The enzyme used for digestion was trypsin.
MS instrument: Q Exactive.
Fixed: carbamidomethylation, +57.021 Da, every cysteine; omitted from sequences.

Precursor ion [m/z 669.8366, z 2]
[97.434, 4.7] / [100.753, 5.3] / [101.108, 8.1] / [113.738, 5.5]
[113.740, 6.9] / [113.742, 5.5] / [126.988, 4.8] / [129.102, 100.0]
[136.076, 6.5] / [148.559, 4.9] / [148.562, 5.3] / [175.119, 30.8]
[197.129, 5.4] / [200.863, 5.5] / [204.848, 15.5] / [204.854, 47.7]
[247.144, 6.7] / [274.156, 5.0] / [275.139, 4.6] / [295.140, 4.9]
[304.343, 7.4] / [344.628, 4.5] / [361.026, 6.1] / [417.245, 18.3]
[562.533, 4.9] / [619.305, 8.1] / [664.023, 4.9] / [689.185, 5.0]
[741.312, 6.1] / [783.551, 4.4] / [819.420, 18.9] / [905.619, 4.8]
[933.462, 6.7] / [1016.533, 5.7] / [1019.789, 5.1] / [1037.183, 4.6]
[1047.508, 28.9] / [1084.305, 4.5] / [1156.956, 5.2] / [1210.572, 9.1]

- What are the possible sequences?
  KYNNSLSDIER
Confidence: 0.99

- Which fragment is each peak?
  101.108 -> a1; 136.076 -> immonium Y; 175.119 -> y1; 274.156 -> b2-H2O; 275.139 -> b2-NH3; 295.140 -> b5-H2O^2; 417.245 -> y3; 619.305 -> y5; 819.420 -> y7; 933.462 -> y8; 1047.508 -> y9; 1210.572 -> y10

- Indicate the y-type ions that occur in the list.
  y1, y3, y5, y7, y8, y9 and y10.